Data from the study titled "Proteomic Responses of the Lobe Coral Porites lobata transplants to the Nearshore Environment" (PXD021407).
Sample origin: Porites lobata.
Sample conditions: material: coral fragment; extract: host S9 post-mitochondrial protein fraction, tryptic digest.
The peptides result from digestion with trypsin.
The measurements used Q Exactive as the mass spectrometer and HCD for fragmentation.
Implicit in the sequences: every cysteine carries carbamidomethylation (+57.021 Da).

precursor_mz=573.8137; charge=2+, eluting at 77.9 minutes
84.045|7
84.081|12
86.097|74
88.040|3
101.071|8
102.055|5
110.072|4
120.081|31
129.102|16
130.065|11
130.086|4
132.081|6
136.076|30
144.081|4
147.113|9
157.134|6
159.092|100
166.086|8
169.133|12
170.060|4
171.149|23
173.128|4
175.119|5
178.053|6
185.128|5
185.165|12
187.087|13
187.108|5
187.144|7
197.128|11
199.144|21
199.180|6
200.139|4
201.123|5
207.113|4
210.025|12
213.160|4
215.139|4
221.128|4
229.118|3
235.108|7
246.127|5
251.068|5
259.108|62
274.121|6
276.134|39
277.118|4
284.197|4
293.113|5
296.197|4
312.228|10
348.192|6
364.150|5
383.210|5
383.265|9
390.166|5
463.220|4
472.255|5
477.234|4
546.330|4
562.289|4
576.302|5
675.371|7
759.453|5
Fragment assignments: y2 (276.134), y4 (472.255), b2 (199.144), b3 (312.228), b4 (383.265), b5 (546.330), b6 (675.371), a2 (171.149), internal-IA-CO (157.134), internal-PV-CO (169.133), internal-IA (185.128), internal-VI-CO (185.165), internal-PV (197.128), internal-AY-CO (207.113), internal-VI (213.160), internal-AY (235.108), internal-VIA (284.197), internal-YE (293.113), internal-IAY (348.192), internal-AYE (364.150), internal-PVW (383.210), internal-YEP (390.166), internal-IAYE (477.234), immonium E-H2O (84.045), immonium L/I (86.097), immonium E (102.055), immonium Y (136.076), immonium W (159.092)
Peptide: VVIAYEPVWA (confident, 99%)
Calculated mass: 1145.6121 Da | Bond coverage: 6 of 9 | Source protein: Triosephosphate isomerase (PLOB_00039822, A0ABN8P8G2) | Residues: 159-168 | Organism: Porites lobata | Measured neutral mass: 1145.613 Da | Cleavage: one end was not made by the enzyme | Order not shown by the fragments: P7-V8, W9-A10